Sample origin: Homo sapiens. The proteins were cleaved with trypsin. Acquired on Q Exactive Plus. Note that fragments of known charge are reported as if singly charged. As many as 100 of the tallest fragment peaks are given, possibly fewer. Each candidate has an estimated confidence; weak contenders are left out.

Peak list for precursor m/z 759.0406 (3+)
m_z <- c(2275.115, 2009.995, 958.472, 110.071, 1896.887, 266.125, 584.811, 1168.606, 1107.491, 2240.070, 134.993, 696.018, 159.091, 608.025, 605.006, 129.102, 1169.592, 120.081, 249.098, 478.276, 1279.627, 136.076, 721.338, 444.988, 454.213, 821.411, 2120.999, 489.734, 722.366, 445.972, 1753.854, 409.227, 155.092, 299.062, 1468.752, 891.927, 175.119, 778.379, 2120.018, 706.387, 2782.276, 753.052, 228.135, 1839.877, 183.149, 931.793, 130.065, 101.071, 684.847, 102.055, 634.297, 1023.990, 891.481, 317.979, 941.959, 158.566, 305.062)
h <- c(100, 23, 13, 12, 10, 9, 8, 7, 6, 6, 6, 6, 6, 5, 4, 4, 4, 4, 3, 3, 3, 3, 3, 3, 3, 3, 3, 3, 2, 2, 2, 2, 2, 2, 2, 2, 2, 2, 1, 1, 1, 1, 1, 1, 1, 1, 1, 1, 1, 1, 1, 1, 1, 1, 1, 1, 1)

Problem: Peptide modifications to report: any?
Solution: The answer is no.

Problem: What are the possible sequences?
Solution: HQLGGPMWAEPIHDLDFVGR [almost certain]

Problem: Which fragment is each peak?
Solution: {"2009.995": "y18", "958.472": "y8", "110.071": "imm H", "1896.887": "y17", "266.125": "b2", "584.811": "y10 2+", "1168.606": "y10", "1107.491": "b10", "159.091": "imm W", "120.081": "imm F", "249.098": "b2-NH3", "478.276": "y4", "1279.627": "y11-H2O", "721.338": "b7", "454.213": "b8 2+", "821.411": "y7", "2120.999": "y19-NH3", "489.734": "b9 2+", "891.927": "y15 2+", "175.119": "y1", "2120.018": "y19-H2O", "706.387": "y6", "753.052": "parent-H2O 3+", "228.135": "LGG internal", "1839.877": "y16", "101.071": "imm Q", "684.847": "y12 2+", "102.055": "imm E"}

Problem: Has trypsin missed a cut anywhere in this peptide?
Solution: None.

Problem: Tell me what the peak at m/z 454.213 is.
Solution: Ion: b8 2+. m/z: 454.213. Corresponds to the first 8 residues (HQLGGPMW), charge 2+.

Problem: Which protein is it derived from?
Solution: tRNA (guanine(26)-N(2))-dimethyltransferase (TRMT1, Q9NXH9), residues 391 to 410.

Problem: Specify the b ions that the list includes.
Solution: b2, b7, b8, b9 and b10.